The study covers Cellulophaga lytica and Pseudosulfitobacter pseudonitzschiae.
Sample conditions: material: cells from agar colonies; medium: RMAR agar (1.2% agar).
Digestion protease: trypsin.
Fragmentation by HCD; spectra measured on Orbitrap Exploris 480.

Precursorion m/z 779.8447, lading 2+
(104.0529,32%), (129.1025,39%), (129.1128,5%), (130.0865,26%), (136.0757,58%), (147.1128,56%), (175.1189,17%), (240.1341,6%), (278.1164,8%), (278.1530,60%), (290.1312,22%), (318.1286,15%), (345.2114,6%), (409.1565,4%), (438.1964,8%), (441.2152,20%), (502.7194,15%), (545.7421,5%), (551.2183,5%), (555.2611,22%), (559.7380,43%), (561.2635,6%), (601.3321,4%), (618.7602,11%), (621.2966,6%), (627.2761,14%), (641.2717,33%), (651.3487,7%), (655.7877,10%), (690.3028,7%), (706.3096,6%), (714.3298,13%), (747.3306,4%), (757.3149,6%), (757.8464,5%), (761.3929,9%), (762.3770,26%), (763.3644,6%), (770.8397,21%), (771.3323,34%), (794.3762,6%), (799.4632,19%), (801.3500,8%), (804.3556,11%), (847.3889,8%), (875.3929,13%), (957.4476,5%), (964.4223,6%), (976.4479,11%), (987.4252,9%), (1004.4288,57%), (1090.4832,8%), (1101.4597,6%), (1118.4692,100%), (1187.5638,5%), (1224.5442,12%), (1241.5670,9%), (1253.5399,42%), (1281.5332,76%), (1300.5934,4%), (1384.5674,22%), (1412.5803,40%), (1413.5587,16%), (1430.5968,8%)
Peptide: MWSRENAENYMK
ID confidence: 99%
Modifications: none
Molecular formula: C66H99N19O21S2
Theoretical neutral mass: 1557.6704 Da
Protein's organism: Cellulophaga lytica
Neutral mass: 1557.675 Da
Peak labels:
b(9) 1118.4692
b(10) 1281.5332
y(2) 278.1530
Imm-Y 136.0757
b(8) 1004.4288
y(1) 147.1128
b(9)++ 559.7380
a(10) 1253.5399
b(11) 1412.5803
y(1)-H2O 129.1025
p-NH3++ 771.3323
b(10)++ 641.2717
Imm-M 104.0529
y(1)-NH3 130.0865
a(2) 290.1312
y(4) 555.2611
p-H2O++ 770.8397
y(3) 441.2152
b(2) 318.1286
b(8)++ 502.7194
y(11)++ 714.3298
b(7) 875.3929
y(10)-NH3 1224.5442
b(6) 804.3556
y(10) 1241.5670
a(7) 847.3889
internal NY 278.1164
a(9) 1090.4832
b(7)++ 438.1964
b(5) 690.3028
b(4) 561.2635
b(9)-NH3 1101.4597
b(9)-NH3++ 551.2183
Imm-R 129.1128
internal NYM 409.1565